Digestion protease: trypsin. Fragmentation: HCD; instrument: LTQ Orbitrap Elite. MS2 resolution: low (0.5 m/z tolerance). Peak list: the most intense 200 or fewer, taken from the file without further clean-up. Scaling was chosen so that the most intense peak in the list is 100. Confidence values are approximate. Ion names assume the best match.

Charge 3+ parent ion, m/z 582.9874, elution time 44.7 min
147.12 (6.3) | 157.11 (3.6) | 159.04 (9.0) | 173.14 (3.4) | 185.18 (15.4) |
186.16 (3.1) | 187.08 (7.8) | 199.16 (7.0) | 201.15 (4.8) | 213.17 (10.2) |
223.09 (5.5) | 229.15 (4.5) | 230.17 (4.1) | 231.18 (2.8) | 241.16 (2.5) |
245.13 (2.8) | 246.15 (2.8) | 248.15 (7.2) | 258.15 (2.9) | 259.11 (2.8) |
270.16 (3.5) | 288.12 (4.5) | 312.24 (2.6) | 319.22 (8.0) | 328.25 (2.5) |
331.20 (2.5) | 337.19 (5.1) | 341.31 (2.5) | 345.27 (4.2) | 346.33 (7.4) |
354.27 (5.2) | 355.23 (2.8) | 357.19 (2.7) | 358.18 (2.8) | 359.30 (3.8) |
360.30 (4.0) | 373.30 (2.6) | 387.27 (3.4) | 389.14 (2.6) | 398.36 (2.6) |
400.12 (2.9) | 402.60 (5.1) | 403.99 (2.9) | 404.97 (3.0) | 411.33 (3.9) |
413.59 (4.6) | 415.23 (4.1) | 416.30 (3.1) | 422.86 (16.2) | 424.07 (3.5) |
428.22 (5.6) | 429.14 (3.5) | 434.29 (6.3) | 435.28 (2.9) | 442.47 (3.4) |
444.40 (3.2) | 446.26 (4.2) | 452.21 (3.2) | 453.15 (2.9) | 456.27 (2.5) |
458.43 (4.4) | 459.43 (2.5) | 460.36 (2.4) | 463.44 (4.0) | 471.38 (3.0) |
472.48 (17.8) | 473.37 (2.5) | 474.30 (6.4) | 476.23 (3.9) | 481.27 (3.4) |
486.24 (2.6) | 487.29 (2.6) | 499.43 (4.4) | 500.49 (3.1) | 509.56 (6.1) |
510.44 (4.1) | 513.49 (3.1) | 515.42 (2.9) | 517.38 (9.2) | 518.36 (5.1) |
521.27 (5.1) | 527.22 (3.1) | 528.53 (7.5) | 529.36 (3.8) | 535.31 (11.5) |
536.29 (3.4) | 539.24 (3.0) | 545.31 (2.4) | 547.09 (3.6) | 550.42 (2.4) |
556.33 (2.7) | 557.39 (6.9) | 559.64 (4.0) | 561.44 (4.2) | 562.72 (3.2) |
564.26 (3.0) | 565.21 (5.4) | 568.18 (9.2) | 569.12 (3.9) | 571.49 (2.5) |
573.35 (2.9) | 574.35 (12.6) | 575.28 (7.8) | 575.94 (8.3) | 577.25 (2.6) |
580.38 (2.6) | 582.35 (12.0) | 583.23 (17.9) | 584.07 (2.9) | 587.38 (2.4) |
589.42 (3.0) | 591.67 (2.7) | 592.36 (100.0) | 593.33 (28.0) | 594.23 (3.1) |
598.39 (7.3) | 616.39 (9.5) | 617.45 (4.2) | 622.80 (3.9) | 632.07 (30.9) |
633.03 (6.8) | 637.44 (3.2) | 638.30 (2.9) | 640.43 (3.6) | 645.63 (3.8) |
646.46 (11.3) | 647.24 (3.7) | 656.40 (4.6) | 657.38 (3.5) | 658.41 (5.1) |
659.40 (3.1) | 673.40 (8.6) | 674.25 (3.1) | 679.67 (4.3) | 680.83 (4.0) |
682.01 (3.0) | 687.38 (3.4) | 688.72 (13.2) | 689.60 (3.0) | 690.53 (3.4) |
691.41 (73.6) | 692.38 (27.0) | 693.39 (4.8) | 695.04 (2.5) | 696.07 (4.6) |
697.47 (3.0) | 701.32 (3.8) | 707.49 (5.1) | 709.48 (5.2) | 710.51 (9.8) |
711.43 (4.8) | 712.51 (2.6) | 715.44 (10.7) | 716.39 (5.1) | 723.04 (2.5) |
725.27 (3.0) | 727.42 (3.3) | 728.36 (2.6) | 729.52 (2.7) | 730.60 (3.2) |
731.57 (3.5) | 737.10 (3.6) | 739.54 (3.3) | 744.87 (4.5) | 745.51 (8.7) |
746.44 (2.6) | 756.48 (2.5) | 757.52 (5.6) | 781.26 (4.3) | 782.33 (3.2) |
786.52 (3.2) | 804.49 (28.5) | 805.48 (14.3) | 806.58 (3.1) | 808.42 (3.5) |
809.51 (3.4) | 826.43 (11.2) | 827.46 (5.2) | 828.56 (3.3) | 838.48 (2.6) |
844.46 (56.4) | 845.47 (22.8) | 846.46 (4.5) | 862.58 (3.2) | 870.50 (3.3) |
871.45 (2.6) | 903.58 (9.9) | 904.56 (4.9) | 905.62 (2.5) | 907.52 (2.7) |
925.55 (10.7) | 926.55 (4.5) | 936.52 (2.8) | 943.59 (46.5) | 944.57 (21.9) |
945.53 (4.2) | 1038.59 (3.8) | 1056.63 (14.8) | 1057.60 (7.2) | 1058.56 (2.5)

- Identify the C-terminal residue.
  Lysine, symbol K.

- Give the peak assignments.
  y6 592.36 | y7 691.41 | b8 844.46 | b9 943.59 | y8 804.49 | y6 iso1 593.33 | y7 iso1 692.38 | b8 iso1 845.47 | b9 iso1 944.57 | b9^2+ 472.48 | b8^2+ 422.86 | b10 1056.63 | y8 iso1 805.48 | y6-H2O 574.35 | y5 535.31 | b8-H2O 826.43 | b7 715.44 | b9-H2O 925.55 | y9 903.58 | b6 616.39 | a2 159.04 | y7-H2O 673.40 | y3 319.22 | b2 187.08 | y2 248.15 | b10 iso1 1057.60 | y1 147.12 | y4 434.29 | b7 iso1 716.39 | y9 iso1 904.56 | b3 288.12 | b6 iso1 617.45 | y5 iso1 536.29 | y7-H2O iso1 674.25

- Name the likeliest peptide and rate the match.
  DATKTVVEVLVGTDATK (99%)

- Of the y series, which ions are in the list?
  y1, y2, y3, y4, y5, y6, y7, y8 and y9.

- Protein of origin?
  SLH domain-containing protein (Ccel_3398, B8I1Q1, Ruminiclostridium cellulolyticum), residues 196 to 212.

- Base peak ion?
  m/z 592.36 corresponds to y6, i.e. the last 6 residues (GTDATK), charge 1+.

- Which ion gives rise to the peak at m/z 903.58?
  m/z 903.58, ion y9, the last 9 residues (VLVGTDATK), charge 1+.